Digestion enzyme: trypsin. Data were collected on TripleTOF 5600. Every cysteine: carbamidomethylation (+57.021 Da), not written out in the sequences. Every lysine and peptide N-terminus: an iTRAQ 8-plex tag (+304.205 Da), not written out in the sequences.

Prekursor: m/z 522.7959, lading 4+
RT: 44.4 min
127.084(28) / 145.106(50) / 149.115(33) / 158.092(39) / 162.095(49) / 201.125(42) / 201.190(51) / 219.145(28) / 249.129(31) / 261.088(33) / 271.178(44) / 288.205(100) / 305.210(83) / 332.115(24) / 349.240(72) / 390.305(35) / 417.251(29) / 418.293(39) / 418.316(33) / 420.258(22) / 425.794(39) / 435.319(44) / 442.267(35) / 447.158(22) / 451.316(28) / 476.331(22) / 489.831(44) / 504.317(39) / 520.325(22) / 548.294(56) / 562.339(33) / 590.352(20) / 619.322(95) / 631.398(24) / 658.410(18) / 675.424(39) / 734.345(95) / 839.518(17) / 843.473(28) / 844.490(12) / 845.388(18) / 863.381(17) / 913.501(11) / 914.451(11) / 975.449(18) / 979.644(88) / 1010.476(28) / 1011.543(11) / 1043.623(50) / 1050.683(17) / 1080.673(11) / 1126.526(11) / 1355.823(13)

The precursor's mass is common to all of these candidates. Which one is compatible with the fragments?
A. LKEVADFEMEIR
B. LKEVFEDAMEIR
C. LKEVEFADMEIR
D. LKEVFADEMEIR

B; LKEVFEDAMEIR. Matched b and y ions stand at 7 for A, 10 for B, 8 for C and 8 for D.

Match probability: 0.99
Annotated peaks: 288.205 -> y2+, 417.251 -> y3+, 548.294 -> y4+, 619.322 -> y5+, 734.345 -> y6+, 863.381 -> y7+, 1010.476 -> y8+, 418.293 -> b1+, 425.794 -> b2++, 979.644 -> b3+, 158.092 -> y1-NH3+, 271.178 -> y2-NH3+, 845.388 -> y7-H2O+, 390.305 -> a1+, 447.158 -> int(EDAM), 305.210 -> whole tag